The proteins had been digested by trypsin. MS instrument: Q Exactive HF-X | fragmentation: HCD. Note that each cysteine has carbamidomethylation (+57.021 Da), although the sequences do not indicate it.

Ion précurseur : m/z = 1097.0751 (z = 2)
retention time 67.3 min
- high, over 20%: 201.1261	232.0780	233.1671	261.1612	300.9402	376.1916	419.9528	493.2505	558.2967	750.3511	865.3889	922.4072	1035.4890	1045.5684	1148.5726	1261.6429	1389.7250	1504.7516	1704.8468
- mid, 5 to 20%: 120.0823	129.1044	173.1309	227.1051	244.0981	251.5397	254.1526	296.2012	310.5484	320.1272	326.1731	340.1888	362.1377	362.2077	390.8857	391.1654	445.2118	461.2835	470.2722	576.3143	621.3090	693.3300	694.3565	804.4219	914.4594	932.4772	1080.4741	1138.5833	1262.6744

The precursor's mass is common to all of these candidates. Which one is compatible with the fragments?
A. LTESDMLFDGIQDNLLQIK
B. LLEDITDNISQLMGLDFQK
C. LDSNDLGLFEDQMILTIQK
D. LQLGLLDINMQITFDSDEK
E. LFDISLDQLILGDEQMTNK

The answer is E.

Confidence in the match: 0.99
Identified fragments:
- immonium F, 120.0823
- y1-H2O, 129.1044
- internal IS-CO, 173.1309
- internal IS, 201.1261
- a2, 233.1671
- b2, 261.1612
- y3, 362.2077
- b3, 376.1916
- y4, 493.2505
- b5-H2O, 558.2967
- b5, 576.3143
- y5, 621.3090
- y6, 750.3511
- b7, 804.4219
- y7, 865.3889
- b8-H2O, 914.4594
- y8, 922.4072
- b8, 932.4772
- y9, 1035.4890
- b9, 1045.5684
- y10, 1148.5726
- y11, 1261.6429
- y12, 1389.7250
- y13, 1504.7516
- y15, 1704.8468